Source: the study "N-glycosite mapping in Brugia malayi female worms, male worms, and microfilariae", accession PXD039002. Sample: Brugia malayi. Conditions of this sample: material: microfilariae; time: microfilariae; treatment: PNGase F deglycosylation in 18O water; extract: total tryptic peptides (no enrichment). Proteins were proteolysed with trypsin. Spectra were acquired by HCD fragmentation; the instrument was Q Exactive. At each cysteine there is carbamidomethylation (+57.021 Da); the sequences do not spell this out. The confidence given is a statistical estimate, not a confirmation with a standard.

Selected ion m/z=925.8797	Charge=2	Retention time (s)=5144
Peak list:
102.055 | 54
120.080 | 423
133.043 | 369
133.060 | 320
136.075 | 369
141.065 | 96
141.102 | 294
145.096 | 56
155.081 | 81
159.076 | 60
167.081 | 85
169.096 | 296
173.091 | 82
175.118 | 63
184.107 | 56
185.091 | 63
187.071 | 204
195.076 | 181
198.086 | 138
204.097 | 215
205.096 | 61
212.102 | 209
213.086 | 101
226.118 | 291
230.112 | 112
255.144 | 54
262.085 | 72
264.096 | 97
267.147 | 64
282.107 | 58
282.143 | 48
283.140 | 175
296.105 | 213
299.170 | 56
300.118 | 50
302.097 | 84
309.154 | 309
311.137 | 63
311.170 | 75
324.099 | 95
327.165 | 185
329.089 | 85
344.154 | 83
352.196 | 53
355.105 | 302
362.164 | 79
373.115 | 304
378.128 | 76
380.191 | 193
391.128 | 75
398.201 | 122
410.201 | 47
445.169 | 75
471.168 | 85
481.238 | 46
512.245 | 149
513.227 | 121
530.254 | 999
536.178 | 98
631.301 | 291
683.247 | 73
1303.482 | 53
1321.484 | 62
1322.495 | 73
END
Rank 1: ETCYFFDDAATPAGTAN
Est. probability: 90%
Other contenders: n/a
PTMs: only the fixed ones
Formula: C80H111N19O30S
Calculated mass: 1849.7465 Da
Matched intensity: 75%
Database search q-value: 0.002
Observed mass: 1849.745 Da
Peptide ends: one end was not made by the enzyme
Residues the ladder does not order: E1-C3, Y4-A10, P12-A13, G14-T15
Fragment matches: 102.055 a1, 120.080 imm(F), 133.043 imm(C(cam)), 133.060 y1, 136.075 imm(Y), 141.065 int GT-H2O, 141.102 int PA-CO, 145.096 int AT-CO, 155.081 int AT-H2O, 159.076 int GT, 169.096 int PA, 173.091 int AT, 187.071 y2-NH3, 204.097 y2, 212.102 int AGT-H2O, 213.086 b2-H2O, 226.118 int PAG, 230.112 int AGT, 262.085 int TC, 283.140 int YF-CO, 296.105 int CY-CO, 302.097 int DDA, 311.137 int YF, 324.099 int CY, 327.165 int TPAG, 344.154 y4-H2O, 362.164 y4, 373.115 b3-H2O, 378.128 int FDD, 391.128 b3, 398.201 int PAGTA, 471.168 int CYF, 512.245 y6-H2O, 513.227 y6-NH3, 530.254 y6, 536.178 b4-H2O, 631.301 y7, 683.247 b5-H2O, 1303.482 b11-H2O